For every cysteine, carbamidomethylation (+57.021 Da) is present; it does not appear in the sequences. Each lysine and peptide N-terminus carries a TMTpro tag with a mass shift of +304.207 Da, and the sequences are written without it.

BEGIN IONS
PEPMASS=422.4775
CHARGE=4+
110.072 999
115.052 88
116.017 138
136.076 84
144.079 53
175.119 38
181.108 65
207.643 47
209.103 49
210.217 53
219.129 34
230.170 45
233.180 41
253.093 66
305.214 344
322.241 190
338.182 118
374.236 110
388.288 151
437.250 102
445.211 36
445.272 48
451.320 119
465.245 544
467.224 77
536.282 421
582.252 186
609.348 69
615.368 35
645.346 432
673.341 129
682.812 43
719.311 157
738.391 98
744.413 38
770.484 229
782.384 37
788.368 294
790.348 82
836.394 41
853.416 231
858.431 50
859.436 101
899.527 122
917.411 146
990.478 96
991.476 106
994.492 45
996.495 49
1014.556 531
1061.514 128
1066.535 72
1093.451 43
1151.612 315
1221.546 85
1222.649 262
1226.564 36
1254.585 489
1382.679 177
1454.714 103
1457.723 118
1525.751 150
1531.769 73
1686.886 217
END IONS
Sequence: CAHDEYRK [very strong]
PTMs: only the fixed ones; Chemical formula: C60[13C]14H117N17[15N]4O21S; Error: +0.3 ppm; Matched intensity: 57%; Backbone bonds with an ion: 6 of 7; Precursor neutral mass: 1685.881 Da; Order not fixed by the main ion series: Y6-R7
What each peak is: immonium H at 110.07, immonium Y at 136.08, int. AH-CO at 181.11, int. AH at 209.10, int. HD at 253.09, whole tag at 305.21, a1 at 437.25, y1 at 451.32, b1 at 465.25, b2 at 536.28, a3 at 645.35, b3 at 673.34, y3 at 770.48, b4 at 788.37, y4 at 899.53, b5 at 917.41, y5 at 1014.56, y6 at 1151.61, y7 at 1222.65, precursor at 1686.89

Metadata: The sample derives from Python bivittatus. Sample conditions: material: heart ventricle tissue; mixed: pooled feeding timepoints (TMT multiplex). Digested with trypsin. These spectra were measured on Q Exactive HF-X. Processing: isotope clusters collapsed and converted to charge 1; other peaks left as measured.